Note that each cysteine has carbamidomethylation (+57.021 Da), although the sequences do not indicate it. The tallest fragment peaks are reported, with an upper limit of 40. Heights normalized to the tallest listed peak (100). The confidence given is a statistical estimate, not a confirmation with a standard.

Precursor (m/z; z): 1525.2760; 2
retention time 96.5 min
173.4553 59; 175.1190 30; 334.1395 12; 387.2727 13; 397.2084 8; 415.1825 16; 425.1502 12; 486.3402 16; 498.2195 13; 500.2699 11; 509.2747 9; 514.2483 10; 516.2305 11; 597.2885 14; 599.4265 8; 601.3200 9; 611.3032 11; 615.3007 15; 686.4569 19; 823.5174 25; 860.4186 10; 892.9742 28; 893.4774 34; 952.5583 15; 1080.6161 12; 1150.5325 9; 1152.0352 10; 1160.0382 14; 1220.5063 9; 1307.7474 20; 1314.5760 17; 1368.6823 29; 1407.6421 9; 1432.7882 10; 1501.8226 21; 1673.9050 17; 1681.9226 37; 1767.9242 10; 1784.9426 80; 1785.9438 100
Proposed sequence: LTN[Deamidated]GIEVTCYIPGEGHNLQEHSIVLVR (leaning)
Peaks accounted for:
173.4553 59 ?; 175.1190 30 y1; 334.1395 12 ?; 387.2727 13 y3; 397.2084 8 IPGE internal; 415.1825 16 N[Deamidated]GIE internal; 425.1502 12 TCY internal; 486.3402 16 y4; 498.2195 13 ?; 500.2699 11 b5; 509.2747 9 ?; 514.2483 10 ?; 516.2305 11 ?; 597.2885 14 ?; 599.4265 8 y5; 601.3200 9 ?; 611.3032 11 b6-H2O; 615.3007 15 ?; 686.4569 19 y6; 823.5174 25 y7; 860.4186 10 ?; 892.9742 28 y16^2; 893.4774 34 y16^2 M+1; 952.5583 15 y8; 1080.6161 12 y9; 1150.5325 9 ?; 1152.0352 10 ?; 1160.0382 14 ?; 1220.5063 9 ?; 1307.7474 20 y11; 1314.5760 17 ?; 1368.6823 29 ?; 1407.6421 9 ?; 1432.7882 10 ?; 1501.8226 21 y13; 1673.9050 17 ?; 1681.9226 37 ?; 1767.9242 10 y16-NH3; 1784.9426 80 y16; 1785.9438 100 y16 M+1

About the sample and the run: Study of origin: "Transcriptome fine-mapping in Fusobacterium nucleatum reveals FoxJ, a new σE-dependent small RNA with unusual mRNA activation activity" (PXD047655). Species sampled: Fusobacterium nucleatum subsp. nucleatum ATCC 23726. Conditions of this sample: strain: ATCC 23726; material: cells; genome: NZ_CP028109.1. Digestion of the proteins employed trypsin. Instrument: Orbitrap Fusion, HCD.